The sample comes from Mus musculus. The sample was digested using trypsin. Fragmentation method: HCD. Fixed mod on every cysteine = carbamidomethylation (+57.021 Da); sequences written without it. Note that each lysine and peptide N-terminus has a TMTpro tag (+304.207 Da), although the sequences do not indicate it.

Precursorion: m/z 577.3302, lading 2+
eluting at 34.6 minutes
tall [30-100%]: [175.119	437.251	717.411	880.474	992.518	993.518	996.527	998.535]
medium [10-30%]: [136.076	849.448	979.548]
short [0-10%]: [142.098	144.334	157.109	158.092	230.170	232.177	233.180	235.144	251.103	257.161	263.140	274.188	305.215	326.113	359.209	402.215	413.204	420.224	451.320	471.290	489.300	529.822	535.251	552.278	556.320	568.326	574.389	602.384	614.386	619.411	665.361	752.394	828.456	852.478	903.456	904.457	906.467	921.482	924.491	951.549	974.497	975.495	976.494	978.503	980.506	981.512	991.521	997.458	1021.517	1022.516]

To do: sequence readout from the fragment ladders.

The neutral mass calculated from the precursor m/z 577.3302 and charge 2+ is 1152.646 Da.

y ions in order from the C-terminus, measured from water plus a proton (19.018):
y1 175.119: +156.101 = R
y2 274.188: +99.069 = V
y3 437.251: +163.063 = Y
y4 552.278: +115.027 = D
y5 665.361: +113.083 = L/I
y6 752.394: +87.033 = S
Whole peptide (MH+) minus the last y ion: 401.26 = P with the terminal +304.21

With a proton (1.007) as the starting point, the b ladder from the N-terminus reads:
b2 489.300: +488.293 = perhaps P + S, after taking off the terminal +304.21 (order unknown)
b3 602.384: +113.084 = L/I
b4 717.411: +115.027 = D
b5 880.474: +163.063 = Y
b6 979.548: +99.074 = V
Last b ion to MH+ minus water: 156.09 = R

The peptide in the match is PSIDYVR, at 1152.646 Da by calculation. The ladders do not distinguish L from I.

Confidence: 99%
Explained peaks: y(1) 175.119; y(2) 274.188; y(3) 437.251; y(4) 552.278; y(5) 665.361; y(6) 752.394; b(2) 489.300; b(3) 602.384; b(4) 717.411; b(5) 880.474; b(6) 979.548; y(1)-H2O 157.109; y(1)-NH3 158.092; y(2)-NH3 257.161; y(3)-NH3 420.224; y(4)-NH3 535.251; b(2)-H2O 471.290; a(3) 574.389; a(5) 852.478; a(6) 951.549; precursor-H2O++ 568.326; int(YV-CO) 235.144; int(YV) 263.140; imm Y 136.076; intact tag 305.215